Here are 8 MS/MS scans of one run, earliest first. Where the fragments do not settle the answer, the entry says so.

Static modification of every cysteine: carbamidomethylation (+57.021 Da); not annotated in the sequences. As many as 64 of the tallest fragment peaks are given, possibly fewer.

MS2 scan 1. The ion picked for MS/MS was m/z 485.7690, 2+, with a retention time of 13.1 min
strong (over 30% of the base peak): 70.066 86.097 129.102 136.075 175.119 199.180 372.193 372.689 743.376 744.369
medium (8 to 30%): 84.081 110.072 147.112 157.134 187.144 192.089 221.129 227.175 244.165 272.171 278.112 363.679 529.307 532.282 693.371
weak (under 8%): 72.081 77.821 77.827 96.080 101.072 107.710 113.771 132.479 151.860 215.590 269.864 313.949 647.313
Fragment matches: 175.119 (y1 +R), 532.282 (y5), 647.313 (y6 +D), 744.369 (y7 +P), 372.689 (y7^2+), 227.175 (b2 +LL), 363.679 (y7-18^2+), 199.180 (a2), 70.066 (imm(P)), 86.097 (imm(L/I))
Ranked matches:
* LLPDANATR [moderate]

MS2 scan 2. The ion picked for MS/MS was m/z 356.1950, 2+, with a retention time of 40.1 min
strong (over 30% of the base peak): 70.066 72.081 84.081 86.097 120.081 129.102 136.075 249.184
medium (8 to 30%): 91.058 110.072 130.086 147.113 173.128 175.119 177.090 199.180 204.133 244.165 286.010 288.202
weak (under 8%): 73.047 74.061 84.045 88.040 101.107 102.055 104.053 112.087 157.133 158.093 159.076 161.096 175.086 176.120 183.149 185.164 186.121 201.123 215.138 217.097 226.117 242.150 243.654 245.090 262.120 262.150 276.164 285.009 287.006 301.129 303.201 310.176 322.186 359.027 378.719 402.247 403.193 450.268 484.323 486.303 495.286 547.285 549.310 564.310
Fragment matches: no assignments
Ranked matches: no confident match

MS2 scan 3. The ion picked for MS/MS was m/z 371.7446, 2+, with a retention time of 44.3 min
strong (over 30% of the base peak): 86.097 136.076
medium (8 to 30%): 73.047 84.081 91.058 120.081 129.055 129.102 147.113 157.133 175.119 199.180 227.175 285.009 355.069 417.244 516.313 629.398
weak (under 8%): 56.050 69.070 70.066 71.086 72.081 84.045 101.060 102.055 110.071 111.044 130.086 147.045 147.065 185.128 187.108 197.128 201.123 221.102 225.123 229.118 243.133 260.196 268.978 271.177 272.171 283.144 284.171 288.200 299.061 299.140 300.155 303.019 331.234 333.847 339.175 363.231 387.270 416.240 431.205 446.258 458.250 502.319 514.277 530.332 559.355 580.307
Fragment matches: 147.113 (y1 +K), 331.234 (y3 +IA), 516.313 (y5 +NA), 629.398 (y6 +I), 227.175 (b2 +LI), 129.102 (y1-18), 130.086 (y1-17), 201.123 (y2-17), 199.180 (a2), 363.231 (precursor-17^2+), 84.081 (imm(K-17)), 86.097 (imm(L/I))
Ranked matches:
* LINAIAK [very low]

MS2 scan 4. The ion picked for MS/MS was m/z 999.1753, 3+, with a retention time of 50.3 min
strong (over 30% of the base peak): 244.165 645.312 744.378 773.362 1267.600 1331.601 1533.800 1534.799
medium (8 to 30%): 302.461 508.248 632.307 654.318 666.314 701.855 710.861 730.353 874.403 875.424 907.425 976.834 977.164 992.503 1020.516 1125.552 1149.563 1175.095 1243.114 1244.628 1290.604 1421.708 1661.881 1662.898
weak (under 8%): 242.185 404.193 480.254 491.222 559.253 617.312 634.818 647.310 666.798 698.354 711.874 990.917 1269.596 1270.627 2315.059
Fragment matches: no assignments
Ranked matches: unknown
Several fragments fit a peptide of similar m/z: ALADHHVYLEGTLLKPNM(+15.99)VTPGQSCPK, 3+, precursor 998.17. Ions: 244.165 (y2), 508.248 (b5), 645.312 (b6), 744.378 (b7), 773.362 (y7), 874.403 (y8), 1149.563 (b10), 1331.601 (y12), 1533.800 (b14)

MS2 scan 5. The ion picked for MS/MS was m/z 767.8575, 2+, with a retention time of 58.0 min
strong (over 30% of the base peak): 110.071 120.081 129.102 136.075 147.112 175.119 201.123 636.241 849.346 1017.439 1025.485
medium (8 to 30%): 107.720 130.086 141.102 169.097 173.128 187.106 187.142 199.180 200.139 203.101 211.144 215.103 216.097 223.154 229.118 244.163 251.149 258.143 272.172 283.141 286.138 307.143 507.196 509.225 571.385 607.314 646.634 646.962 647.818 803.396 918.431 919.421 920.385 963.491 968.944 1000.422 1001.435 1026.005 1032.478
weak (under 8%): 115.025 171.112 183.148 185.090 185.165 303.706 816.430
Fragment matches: no assignments
Ranked matches: unassigned

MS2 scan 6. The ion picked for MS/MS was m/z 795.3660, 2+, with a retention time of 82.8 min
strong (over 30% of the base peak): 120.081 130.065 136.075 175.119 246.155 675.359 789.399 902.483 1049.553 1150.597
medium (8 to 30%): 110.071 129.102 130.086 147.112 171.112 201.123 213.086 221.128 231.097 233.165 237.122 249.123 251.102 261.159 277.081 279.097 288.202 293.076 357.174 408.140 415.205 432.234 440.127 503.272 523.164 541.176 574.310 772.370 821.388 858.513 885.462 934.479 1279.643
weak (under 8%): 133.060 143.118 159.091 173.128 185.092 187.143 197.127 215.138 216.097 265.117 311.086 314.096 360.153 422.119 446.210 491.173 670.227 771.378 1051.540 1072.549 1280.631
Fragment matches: no assignments
Ranked matches: not identified

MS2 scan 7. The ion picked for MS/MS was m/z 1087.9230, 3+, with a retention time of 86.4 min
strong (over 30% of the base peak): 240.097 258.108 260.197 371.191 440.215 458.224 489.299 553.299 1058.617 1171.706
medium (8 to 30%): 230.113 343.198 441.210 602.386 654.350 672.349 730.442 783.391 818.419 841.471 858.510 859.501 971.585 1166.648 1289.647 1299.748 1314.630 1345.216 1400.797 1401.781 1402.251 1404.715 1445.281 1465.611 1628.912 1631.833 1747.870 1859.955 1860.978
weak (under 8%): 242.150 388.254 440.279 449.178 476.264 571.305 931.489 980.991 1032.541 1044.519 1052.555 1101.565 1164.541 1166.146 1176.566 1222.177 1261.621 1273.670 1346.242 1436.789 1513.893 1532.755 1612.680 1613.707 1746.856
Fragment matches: no assignments
Ranked matches: unknown

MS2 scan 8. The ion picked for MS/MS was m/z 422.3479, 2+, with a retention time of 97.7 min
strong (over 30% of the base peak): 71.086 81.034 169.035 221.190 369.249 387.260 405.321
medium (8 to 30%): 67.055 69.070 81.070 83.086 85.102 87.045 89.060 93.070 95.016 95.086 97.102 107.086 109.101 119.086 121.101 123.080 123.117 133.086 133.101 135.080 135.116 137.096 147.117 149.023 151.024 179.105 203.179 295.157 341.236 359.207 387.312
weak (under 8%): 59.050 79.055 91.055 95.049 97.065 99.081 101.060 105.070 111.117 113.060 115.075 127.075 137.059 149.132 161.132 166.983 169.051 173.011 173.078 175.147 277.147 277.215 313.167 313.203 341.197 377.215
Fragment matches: no assignments
Ranked matches: no peptide assigned

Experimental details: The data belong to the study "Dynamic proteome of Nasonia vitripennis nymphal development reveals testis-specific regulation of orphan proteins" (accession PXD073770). The sample originates from Nasonia vitripennis. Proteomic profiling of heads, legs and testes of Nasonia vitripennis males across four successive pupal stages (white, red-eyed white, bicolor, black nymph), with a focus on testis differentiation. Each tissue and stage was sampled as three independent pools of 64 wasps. Enzyme used for proteolysis: trypsin. Data acquired on Q Exactive HF.